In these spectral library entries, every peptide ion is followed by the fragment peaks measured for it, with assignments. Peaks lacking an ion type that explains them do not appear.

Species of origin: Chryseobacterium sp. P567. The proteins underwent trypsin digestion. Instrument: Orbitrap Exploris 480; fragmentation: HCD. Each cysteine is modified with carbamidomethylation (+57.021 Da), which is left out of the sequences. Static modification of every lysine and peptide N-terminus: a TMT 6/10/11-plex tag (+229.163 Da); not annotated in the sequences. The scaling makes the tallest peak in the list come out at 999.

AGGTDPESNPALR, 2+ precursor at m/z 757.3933
-----
169.0966   21 int. PA
175.1187   145 y1
230.1699   234 tag ion
271.1772   24 y2-NH3
273.2121   57 a1
288.2035   20 y2
301.2073   93 b1
358.2287   31 b2
415.2507   30 b3
428.1769   15 int. PESN
439.2661   96 y4-NH3
456.2934   58 y4
488.3030   21 a4
516.2976   41 b4
553.3111   31 y5-NH3
631.3245   793 b5
657.3669   98 y6
748.3865   40 parent-H2O++
748.8776   16 parent-NH3++
786.4105   18 y7
829.4205   20 a7
857.4191   67 b7
865.4510   22 y8-H2O
866.4358   19 y8-NH3
883.4612   999 y8
926.4433   25 b8-H2O
944.4490   30 b8
998.4918   22 y9
1058.4924   117 b9
1213.5796   83 y12
1226.5759   21 b11
-----
Chance of being right: 99%

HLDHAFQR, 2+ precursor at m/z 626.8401
-----
110.0709   121 Imm-H
112.0868   36 Imm-R-NH3
120.0803   35 Imm-F
158.0922   49 y1-NH3
175.1188   281 y1
209.1034   47 int. HA
230.1700   575 tag ion
276.1343   44 int. FQ
286.1507   94 y2-NH3
303.1775   33 y2
339.2335   85 a1
347.1703   29 int. AFQ
366.7036   251 b4++
367.2289   285 b1
402.2215   257 b5++
433.2176   45 y3-NH3
450.2457   67 y3
480.3142   113 b2
521.2812   81 y4
539.7845   76 b7++
595.3396   576 b3
617.8342   91 parent-H2O++
618.3274   82 parent-NH3++
641.3148   77 y5-NH3
658.3417   999 y5
704.3995   43 a4
732.3973   127 b4
756.3456   43 y6-NH3
773.3669   127 y6
775.4362   54 a5
803.4350   148 b5
886.4504   238 y7
950.5026   49 b6
-----
Chance of being right: 99%

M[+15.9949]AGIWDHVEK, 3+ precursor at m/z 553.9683
-----
110.0712   999 Imm-H
159.0918   187 Imm-W
209.1398   77 int. HV-CO
225.0984   67 int. DH-CO
230.1707   275 tag ion
237.1348   43 int. HV
253.0935   59 int. DH
302.1132   32 int. WD
371.2268   228 y4++
376.2761   302 y1
428.7404   46 y5++
441.2658   85 b3-CH4SO
448.2433   28 b2
487.3070   84 y2-H2O
505.2676   69 b3
505.3184   732 y2
528.7618   72 b7++
532.6368   270 parent-CH4SO+++
604.3874   519 y3
618.3496   154 b4
642.3516   45 y9++
740.4348   67 b5-CH4SO
741.4446   127 y4
804.4281   31 b5
855.4559   508 b6-CH4SO
919.4547   219 b6
-----
Chance of being right: 99%